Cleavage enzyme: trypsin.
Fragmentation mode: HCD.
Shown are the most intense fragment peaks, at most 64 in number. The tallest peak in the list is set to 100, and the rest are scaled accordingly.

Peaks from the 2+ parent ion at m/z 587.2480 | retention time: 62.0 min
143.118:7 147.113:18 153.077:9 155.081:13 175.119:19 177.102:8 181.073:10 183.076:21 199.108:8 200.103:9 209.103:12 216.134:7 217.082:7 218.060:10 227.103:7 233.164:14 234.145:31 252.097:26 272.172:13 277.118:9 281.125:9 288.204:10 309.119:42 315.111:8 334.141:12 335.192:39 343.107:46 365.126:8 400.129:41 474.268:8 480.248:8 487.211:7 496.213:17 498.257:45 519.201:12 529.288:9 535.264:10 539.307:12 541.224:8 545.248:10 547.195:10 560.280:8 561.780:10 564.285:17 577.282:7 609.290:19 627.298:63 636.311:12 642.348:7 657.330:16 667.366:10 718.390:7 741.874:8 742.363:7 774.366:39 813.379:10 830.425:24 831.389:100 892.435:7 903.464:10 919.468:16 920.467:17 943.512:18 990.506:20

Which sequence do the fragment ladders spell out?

Given a precursor m/z of 587.2480 and a charge of 2+, the neutral mass equals 1172.481 Da.

Here is the y series, read from the C-terminus and starting from water plus a proton (19.018):
y1 147.113: +128.095 = K
y2 234.145: +87.032 = S
y3 335.192: +101.047 = T
y4 498.257: +163.065 = Y
y5 627.298: +129.041 = E
y6 774.366: +147.068 = F
y7 831.389: +57.023 = G
Last y ion to whole peptide (MH+): 342.10 = a gap, not read here

The b series is read from the N-terminus and starts from a proton (1.007):
b? 183.076: +182.069 = a gap, not read here
b? 343.107: +160.031 = C(+57.02)
b? 400.129: +57.022 = G
b? 547.195: +147.066 = F

Result: {182.069}C(cam)GFEYTSK, incomplete where a mass is shown.

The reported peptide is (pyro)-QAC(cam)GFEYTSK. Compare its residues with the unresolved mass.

182.069: (pyro)-QA, 182.069 by calculation
Total: 1172.481 Da calculated, 1172.481 Da from the precursor.

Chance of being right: 0.99
Explained peaks:
ion	m/z
y1	147.11
a2	155.08
b2	183.08
y2-H2O	216.13
internal C(cam)G	218.06
y2	234.15
internal FE	277.12
a3	315.11
internal GFE	334.14
y3	335.19
b3	343.11
internal C(cam)GF	365.13
b4	400.13
y4-H2O	480.25
y8-H2O^2+	487.21
y8^2+	496.21
y4	498.26
a5	519.20
b5	547.20
y5-H2O	609.29
y5	627.30
y6	774.37
y7-H2O	813.38
y7	831.39